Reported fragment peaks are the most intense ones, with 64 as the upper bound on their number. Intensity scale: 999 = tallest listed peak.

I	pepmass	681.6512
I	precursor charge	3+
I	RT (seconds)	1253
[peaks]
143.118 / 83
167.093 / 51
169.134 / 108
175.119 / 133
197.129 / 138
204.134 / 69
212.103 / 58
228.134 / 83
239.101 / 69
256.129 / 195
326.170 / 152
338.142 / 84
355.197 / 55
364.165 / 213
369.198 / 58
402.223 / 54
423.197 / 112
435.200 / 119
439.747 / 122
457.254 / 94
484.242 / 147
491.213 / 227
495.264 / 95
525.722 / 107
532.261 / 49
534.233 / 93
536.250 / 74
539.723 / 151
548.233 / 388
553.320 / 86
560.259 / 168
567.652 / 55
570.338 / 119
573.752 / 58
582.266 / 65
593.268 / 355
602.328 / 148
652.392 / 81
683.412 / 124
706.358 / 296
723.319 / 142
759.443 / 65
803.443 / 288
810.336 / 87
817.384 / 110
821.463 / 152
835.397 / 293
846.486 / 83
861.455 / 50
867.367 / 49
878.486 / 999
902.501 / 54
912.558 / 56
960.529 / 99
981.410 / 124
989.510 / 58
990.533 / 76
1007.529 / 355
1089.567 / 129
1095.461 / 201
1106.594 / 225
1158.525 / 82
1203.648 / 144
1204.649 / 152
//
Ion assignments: [(204.134, "y2"), (364.165, "y3"), (435.200, "y4"), (536.250, "y5"), (593.268, "y6"), (706.358, "y7"), (835.397, "y8"), (423.197, "b4"), (212.103, "b4²⁺"), (560.259, "b5"), (723.319, "b6"), (867.367, "b8"), (981.410, "b9"), (491.213, "b9²⁺"), (1095.461, "b10"), (548.233, "b10²⁺"), (817.384, "y8-H2O"), (539.723, "b10-NH3²⁺"), (532.261, "a5")]
Top hit: [Formyl]-TGVHHYSGNNIELGTAC[Carbamidomethyl]GK
Conf.: strong, 85%
Also possible: none found
PTMs: formylation on the N-terminus and carbamidomethylation on C17; Elemental formula: C85H131N27O30S; Matched intensity: 36%; Backbone bonds with an ion: 13 of 18; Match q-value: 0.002; Protein's organism: Homo sapiens; Observed mass: 2041.932 Da; Residues the ladder does not order: T1-H4, S7-G8, G18-K19

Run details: Species of origin: Homo sapiens. Sample details: strain: HEK293T; material: cells; treatment: paclitaxel (mitotic arrest); time: mitosis; medium: DMEM with 10% fetal bovine serum; extract: anti-FLAG immunoprecipitation, in-gel digest. Digestion of the proteins employed trypsin. The mass spectrometer used was Q Exactive HF, with HCD as the fragmentation method.